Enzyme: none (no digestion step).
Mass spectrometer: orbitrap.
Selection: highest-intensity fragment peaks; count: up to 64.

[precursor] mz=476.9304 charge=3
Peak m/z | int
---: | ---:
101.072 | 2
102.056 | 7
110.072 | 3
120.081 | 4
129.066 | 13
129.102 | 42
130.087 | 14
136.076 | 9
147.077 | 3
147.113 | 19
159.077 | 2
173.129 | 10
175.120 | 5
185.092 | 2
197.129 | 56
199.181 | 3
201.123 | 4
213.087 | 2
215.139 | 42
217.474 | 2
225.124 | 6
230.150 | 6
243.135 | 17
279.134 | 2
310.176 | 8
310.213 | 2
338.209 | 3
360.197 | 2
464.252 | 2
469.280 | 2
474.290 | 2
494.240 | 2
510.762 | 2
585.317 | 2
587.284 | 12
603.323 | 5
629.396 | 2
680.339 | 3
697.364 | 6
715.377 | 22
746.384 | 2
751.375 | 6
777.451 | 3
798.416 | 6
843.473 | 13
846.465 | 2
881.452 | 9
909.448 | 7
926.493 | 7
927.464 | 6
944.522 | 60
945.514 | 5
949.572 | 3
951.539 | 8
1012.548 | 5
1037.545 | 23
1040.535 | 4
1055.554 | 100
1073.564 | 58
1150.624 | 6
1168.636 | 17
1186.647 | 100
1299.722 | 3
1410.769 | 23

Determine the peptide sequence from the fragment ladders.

At charge 3+, a precursor m/z of 476.9304 gives a neutral mass of 1427.769 Da.

y ladder, read from the C-terminal end, beginning with water plus a proton (19.018):
y1 147.113: +128.095 = K
y2 310.176: +163.063 = Y
y4 587.284: +277.108 = tentatively N + Y, order unknown
y5 715.377: +128.093 = K
y6 843.473: +128.096 = K
y7 944.522: +101.049 = T
y8 1073.564: +129.042 = E
y9 1186.647: +113.083 = L/I
y10 1299.722: +113.075 = L/I
Step from the last y ion to MH+: 129.05 = E

These singly charged ions give only part of the sequence: ELLETKK[gap 277.108]YK. L stands for leucine or isoleucine, which have the same mass.

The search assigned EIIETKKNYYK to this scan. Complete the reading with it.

Gap 277.108 -> NY (277.106)
Its calculated mass is 1427.766 Da, and the precursor gives 1427.769.

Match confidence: confident, 99%
Labelled peaks:
m/z 102.056: a1
m/z 129.102: y1-H2O
m/z 130.087: y1-NH3
m/z 136.076: imm. Y
m/z 147.077: y2-NH3^2
m/z 147.113: y1
m/z 215.139: a2
m/z 225.124: b2-H2O
m/z 230.150: int(TK)
m/z 243.135: b2
m/z 310.176: y2
m/z 338.209: b3-H2O
m/z 464.252: y7-NH3^2
m/z 585.317: y9-NH3^2
m/z 587.284: y4
m/z 715.377: y5
m/z 843.473: y6
m/z 944.522: y7
m/z 1055.554: y8-H2O
m/z 1073.564: y8
m/z 1168.636: y9-H2O
m/z 1186.647: y9
m/z 1299.722: y10